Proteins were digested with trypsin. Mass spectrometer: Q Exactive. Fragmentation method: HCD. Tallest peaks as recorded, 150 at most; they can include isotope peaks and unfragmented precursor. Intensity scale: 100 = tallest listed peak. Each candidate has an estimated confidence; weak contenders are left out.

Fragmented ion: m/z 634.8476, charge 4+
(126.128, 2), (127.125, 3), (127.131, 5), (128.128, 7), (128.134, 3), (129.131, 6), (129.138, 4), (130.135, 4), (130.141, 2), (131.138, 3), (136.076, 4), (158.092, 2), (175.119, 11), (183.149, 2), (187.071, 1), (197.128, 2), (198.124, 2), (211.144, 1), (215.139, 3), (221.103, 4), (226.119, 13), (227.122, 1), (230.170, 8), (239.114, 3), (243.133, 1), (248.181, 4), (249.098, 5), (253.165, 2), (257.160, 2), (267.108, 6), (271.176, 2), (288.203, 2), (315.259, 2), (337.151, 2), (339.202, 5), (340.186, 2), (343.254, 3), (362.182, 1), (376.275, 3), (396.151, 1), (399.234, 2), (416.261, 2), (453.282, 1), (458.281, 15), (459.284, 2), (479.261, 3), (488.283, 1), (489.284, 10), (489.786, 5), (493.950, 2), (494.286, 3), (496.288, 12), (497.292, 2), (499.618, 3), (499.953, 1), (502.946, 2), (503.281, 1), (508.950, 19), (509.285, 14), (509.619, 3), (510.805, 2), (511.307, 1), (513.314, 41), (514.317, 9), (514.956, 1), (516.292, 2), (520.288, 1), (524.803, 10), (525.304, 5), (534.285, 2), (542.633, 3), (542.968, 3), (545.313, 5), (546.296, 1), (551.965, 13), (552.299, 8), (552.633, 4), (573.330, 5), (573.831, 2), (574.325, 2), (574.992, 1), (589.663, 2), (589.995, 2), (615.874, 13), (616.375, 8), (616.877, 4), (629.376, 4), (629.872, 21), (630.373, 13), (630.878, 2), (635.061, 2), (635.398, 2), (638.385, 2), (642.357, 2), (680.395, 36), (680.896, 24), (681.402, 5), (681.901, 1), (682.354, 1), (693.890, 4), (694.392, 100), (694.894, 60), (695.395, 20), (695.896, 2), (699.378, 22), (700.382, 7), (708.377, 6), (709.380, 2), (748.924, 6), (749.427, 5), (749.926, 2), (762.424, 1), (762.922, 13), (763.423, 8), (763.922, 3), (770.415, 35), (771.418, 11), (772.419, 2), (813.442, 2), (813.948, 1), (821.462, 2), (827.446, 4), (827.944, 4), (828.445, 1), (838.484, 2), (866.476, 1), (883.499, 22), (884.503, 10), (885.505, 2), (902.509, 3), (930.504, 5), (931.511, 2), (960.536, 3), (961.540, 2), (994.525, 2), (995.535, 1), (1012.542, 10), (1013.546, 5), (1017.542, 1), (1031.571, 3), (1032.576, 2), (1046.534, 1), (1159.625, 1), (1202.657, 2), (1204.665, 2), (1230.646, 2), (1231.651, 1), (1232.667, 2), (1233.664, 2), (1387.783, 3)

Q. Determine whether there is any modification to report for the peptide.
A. Yes. Modification list: a TMT 6/10/11-plex tag on the N-terminus.

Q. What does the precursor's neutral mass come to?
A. M = (m/z − 1.00728) × 4 = 2535.361 Da.

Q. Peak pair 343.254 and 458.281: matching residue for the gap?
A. A gap of 115.027 fits aspartate (D), residue mass 115.027.

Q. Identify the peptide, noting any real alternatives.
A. [TMT6plex]-LDSYLRAPLEHELAGEPQLR
How sure: very strong, 99%
Other contenders: n/a

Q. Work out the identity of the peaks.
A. 126.128 [tag reporter], 127.125 [tag reporter], 127.131 [tag reporter], 128.128 [tag reporter], 128.134 [tag reporter], 129.131 [tag reporter], 129.138 [tag reporter], 130.135 [tag reporter], 130.141 [tag reporter], 131.138 [tag reporter], 136.076 [imm Y], 158.092 [y1-NH3], 175.119 [y1], 183.149 [int PL-CO], 187.071 [int GE], 198.124 [int PQ-CO], 211.144 [int PL], 215.139 [int LE-CO], 226.119 [int PQ], 227.122 [int PQ isotope], 230.170 [intact tag], 239.114 [int EH-CO], 243.133 [int LE], 249.098 [int EH-H2O], 257.160 [y4²⁺], 267.108 [int EH], 271.176 [y2-NH3], 288.203 [y2], 315.259 [a1], 339.202 [int PQL], 340.186 [int PLE], 343.254 [b1], 396.151 [int EHE], 399.234 [y3-NH3], 416.261 [y3], 458.281 [b2], 459.284 [b2 isotope], 489.284 [b6²⁺], 489.786 [b6²⁺ isotope], 496.288 [y4-NH3], 497.292 [y4-NH3 isotope], 508.950 [b11³⁺], 509.285 [b11³⁺ isotope], 509.619 [b11³⁺ 2nd isotope], 513.314 [y4], 514.317 [y4 isotope], 516.292 [b7-NH3²⁺], 520.288 [int SYLR], 524.803 [b7²⁺], 525.304 [b7²⁺ isotope], 545.313 [b3], 551.965 [b12³⁺], 552.299 [b12³⁺ isotope], 552.633 [b12³⁺ 2nd isotope], 573.330 [b8²⁺], 573.831 [b8²⁺ isotope], 589.663 [b13³⁺], 589.995 [b13³⁺ isotope], 629.872 [b9²⁺], 630.373 [b9²⁺ isotope], 630.878 [b9²⁺ 2nd isotope], 642.357 [y5], 682.354 [y6-NH3], 694.392 [b10²⁺], 694.894 [b10²⁺ isotope], 695.395 [b10²⁺ 2nd isotope], 695.896 [b10²⁺ 3rd isotope], 699.378 [y6], 700.382 [y6 isotope], 708.377 [b4], 709.380 [b4 isotope], 762.922 [b11²⁺], 763.423 [b11²⁺ isotope], 763.922 [b11²⁺ 2nd isotope], 770.415 [y7], 771.418 [y7 isotope], 772.419 [y7 2nd isotope], 821.462 [b5], 827.446 [b12²⁺], 827.944 [b12²⁺ isotope], 828.445 [b12²⁺ 2nd isotope], 866.476 [y8-NH3], 883.499 [y8], 884.503 [y8 isotope], 885.505 [y8 2nd isotope], 960.536 [b6-NH3], 961.540 [b6-NH3 isotope], 994.525 [y9-H2O], 995.535 [y9-H2O isotope], 1012.542 [y9], 1013.546 [y9 isotope], 1031.571 [b7-NH3], 1032.576 [b7-NH3 isotope], 1387.783 [b10]

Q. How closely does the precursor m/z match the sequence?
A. Calculated m/z 634.8485 implies an error of -1.4 ppm.

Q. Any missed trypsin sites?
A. 1: after R6.